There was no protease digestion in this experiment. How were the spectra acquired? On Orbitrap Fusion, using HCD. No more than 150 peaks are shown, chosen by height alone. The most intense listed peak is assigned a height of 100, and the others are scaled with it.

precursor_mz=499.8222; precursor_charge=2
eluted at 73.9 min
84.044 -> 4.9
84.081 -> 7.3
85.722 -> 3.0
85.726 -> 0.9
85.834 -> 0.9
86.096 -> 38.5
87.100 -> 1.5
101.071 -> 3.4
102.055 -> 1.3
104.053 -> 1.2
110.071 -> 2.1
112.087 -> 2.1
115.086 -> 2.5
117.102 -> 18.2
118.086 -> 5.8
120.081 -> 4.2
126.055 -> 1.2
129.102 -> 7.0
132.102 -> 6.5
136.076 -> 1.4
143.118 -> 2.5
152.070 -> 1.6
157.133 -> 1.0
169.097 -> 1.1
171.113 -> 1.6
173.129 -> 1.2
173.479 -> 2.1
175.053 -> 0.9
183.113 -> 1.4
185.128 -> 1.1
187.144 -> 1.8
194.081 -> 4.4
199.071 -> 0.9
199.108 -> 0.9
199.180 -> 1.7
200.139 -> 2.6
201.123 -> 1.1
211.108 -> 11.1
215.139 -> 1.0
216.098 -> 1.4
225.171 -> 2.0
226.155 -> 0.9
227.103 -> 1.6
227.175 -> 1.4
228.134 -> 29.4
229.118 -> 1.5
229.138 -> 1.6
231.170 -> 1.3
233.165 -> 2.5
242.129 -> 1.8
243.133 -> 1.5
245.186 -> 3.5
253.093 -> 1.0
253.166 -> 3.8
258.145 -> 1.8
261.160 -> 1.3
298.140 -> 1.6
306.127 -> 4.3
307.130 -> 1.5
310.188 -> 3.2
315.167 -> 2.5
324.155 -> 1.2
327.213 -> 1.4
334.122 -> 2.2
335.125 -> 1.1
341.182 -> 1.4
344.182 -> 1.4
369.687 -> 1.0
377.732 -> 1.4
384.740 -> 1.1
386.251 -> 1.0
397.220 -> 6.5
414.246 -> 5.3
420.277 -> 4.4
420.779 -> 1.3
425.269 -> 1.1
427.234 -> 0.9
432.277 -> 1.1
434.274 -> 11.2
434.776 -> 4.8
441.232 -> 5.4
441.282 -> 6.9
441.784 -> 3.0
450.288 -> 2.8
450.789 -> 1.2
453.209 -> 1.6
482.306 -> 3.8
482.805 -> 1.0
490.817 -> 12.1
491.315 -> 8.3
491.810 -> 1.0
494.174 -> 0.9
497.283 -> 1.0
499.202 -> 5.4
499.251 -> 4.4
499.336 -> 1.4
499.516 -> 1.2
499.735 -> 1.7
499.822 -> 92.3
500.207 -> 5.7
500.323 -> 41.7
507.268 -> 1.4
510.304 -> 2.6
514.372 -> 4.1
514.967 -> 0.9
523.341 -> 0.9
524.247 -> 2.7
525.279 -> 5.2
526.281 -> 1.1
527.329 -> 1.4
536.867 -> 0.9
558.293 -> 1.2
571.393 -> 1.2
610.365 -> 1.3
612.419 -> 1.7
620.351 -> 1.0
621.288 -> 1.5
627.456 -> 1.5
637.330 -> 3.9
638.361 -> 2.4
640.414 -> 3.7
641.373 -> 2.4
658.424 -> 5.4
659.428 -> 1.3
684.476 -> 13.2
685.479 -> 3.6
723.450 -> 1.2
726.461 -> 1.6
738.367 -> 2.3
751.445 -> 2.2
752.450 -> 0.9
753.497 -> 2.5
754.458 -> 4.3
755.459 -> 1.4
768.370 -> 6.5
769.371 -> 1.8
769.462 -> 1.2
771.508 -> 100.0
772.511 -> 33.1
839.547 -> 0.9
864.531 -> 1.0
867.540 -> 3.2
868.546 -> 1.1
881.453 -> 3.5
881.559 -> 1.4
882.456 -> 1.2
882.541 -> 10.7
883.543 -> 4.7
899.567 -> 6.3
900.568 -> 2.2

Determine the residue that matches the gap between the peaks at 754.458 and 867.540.
Spacing 113.082 -> leucine or isoleucine (L/I), residue mass 113.084.

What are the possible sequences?
VQSGLRILL [99%]

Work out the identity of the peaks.
84.044,Q-NH3 immonium
86.096,L/I immonium
87.100,L/I immonium M+1
101.071,Q immonium
112.087,R-NH3 immonium
132.102,y1+
143.118,internal GL-CO
171.113,internal GL
200.139,a2+
211.108,b2-NH3+
216.098,internal QS
227.175,y2-H2O+
228.134,b2+
229.138,b2+ M+1
245.186,y2+
258.145,internal SGL
298.140,b3-NH3+
315.167,b3+
327.213,internal GLR
377.732,b7++
414.246,internal SGLR
425.269,b8-H2O++
434.274,b8++
434.776,b8++ M+1
441.282,y8-H2O++
441.784,y8-H2O++ M+1
450.288,y8++
450.789,y8++ M+1
490.817,prec-H2O++
491.315,prec-H2O++ M+1
499.822,prec++
500.323,prec++ M+1
514.372,y4+
627.456,y5+
641.373,b6+
684.476,y6+
685.479,y6+ M+1
726.461,a7+
753.497,y7-H2O+
754.458,b7+
755.459,b7+ M+1
771.508,y7+
772.511,y7+ M+1
839.547,a8+
867.540,b8+
868.546,b8+ M+1
881.559,y8-H2O+
882.541,y8-NH3+
883.543,y8-NH3+ M+1
899.567,y8+
900.568,y8+ M+1

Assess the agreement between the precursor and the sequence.
theoretical_mz=499.8215; error=+1.4 ppm.

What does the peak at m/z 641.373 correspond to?
mz=641.373; ion=b6+; description=the first 6 residues (VQSGLR), charge 1+

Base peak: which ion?
That peak, m/z 771.508, is y7+: the last 7 residues (SGLRILL), charge 1+.

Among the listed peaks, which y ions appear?
y1, y2, y4, y5, y6, y7 and y8.